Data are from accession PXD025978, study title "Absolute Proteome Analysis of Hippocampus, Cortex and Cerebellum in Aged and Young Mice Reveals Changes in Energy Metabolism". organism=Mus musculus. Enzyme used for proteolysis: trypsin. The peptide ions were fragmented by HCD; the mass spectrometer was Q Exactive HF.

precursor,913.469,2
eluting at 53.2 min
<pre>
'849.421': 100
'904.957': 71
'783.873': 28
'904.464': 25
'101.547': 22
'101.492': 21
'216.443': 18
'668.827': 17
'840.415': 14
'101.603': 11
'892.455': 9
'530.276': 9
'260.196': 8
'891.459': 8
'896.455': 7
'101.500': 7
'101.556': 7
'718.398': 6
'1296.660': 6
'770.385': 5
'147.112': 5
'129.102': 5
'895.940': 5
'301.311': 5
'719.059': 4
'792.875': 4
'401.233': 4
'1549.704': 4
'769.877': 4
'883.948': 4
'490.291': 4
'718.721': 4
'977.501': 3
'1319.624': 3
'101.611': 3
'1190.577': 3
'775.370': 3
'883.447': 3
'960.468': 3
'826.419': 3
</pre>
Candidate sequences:
1. MIREYRQMVETELK - firm, 99%
Modified residues: none; Elemental formula: C78H132N22O24S2; Backbone bonds with an ion: 7 of 13; Source protein: 14-3-3 protein epsilon (Ywhae, P62259); Protein positions: 81-94; Observed mass: 1824.923 Da
Annotation: y1 +K 147.112, y2 +L 260.196, y4 +TE 490.291, y6 +VE 718.398, y10 1296.660, b3 +MIR 401.233, b4 +E 530.276, b7 +YRQ 977.501, b10(2+) +MVE 668.827, b12(2+) +TE 783.873, b13(2+) +L 840.415, y1-H2O 129.102, b7-NH3 960.468, b9-NH3 1190.577, b10-NH3 1319.624, b12-NH3 1549.704, precursor-H2O(2+) 904.464, precursor-NH3(2+) 904.957